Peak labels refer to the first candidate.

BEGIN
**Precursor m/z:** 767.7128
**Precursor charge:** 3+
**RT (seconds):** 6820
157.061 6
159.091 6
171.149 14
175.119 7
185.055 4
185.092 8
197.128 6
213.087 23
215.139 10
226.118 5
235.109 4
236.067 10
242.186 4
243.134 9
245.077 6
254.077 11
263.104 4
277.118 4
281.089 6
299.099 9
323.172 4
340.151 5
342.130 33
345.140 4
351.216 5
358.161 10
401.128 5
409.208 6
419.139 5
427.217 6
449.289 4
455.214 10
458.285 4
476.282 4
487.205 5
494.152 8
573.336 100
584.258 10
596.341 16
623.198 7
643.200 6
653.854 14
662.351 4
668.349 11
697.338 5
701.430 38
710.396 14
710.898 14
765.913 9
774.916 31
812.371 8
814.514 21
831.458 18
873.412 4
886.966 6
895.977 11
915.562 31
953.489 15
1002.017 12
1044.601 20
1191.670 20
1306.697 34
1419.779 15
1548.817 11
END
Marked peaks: a2 at 157.061, y1 at 175.119, b2 at 185.055, internal PS at 185.092, internal TL-H2O at 197.128, internal PD at 213.087, internal TL at 215.139, internal DF-CO at 235.109, internal LK at 242.186, internal EI at 243.134, internal DE at 245.077, internal DF at 263.104, internal FE at 277.118, b3-H2O at 281.089, b3 at 299.099, internal DEI-H2O at 340.151, internal PDE at 342.130, y6^2 at 351.216, internal DEI at 358.161, internal PDEI at 455.214, y8^2 at 458.285, y4 at 476.282, internal DEIE at 487.205, b5-NH3 at 494.152, y5 at 573.336, internal PDEIE at 584.258, y10^2 at 596.341, b6-NH3 at 623.198, y11^2 at 653.854, y17^3 at 668.349, internal PDEIEI at 697.338, y6 at 701.430, y12^2 at 710.396, y12^2+i at 710.898, y13-H2O^2 at 765.913, y13^2 at 774.916, y7 at 814.514, y14^2 at 831.458, y15-H2O^2 at 886.966, y15^2 at 895.977, y8 at 915.562, y16^2 at 953.489, y17^2 at 1002.017, y9 at 1044.601, y10 at 1191.670, y11 at 1306.697, y12 at 1419.779, y13 at 1548.817
Assignment: N(-17.03)SNPDEIEIDFETLKPSTLR
Est. probability: 0.55
Alternatives: NSN(-17.03)PDEIEIDFETLKPSTLR (prob. 0.15)
The fragments leave the site open.

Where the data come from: The sample material stems from Homo sapiens. Myc-BRD4 immunoprecipitated from transfected HEK293T, SDS-PAGE band excised, in-gel trypsin digestion; nanoLC C18 (50 cm) 180 min gradient on Orbitrap Fusion Lumos, DDA with alternating HCD/ETD. Recorded for this sample: strain: HEK293T; material: Myc-BRD4 immunoprecipitate gel band; genotype: overexpression of Myc-BRD4. Digestion protease: trypsin. Instrument: Orbitrap Fusion Lumos, HCD.